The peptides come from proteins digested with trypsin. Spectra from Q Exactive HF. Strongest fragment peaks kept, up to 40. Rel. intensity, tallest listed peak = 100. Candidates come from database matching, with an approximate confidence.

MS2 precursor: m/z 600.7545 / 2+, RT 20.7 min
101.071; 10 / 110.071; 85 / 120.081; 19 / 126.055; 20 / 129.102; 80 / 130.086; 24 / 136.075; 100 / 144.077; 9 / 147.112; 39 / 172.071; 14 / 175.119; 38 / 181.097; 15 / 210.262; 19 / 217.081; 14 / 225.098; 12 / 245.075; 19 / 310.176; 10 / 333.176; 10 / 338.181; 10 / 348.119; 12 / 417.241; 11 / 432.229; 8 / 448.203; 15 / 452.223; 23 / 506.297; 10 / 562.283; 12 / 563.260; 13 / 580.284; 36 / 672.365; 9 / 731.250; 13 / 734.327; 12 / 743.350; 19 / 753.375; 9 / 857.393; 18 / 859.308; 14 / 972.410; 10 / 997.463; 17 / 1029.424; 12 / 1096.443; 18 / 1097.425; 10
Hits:
#1 NGGDNYQNYR [very strong, 99%]
Modifications: none | Elemental formula: C49H69N17O19 | Theoretical neutral mass: 1199.4956 Da | Precursor mass error: -0.9 ppm | Bonds covered: 8 of 9 | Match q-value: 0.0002 | Precursor neutral mass: 1199.494 Da | Stretches of unproven order: N1-G2
Marked peaks: 136.075: imm Y; 175.119: y1; 580.284: y4; 452.223: y3; 743.350: y5; 857.393: y6; 172.071: b2; 563.260: y4-NH3; 1029.424: y8; 338.181: y2; 972.410: y7; 101.071: imm Q; 144.077: a2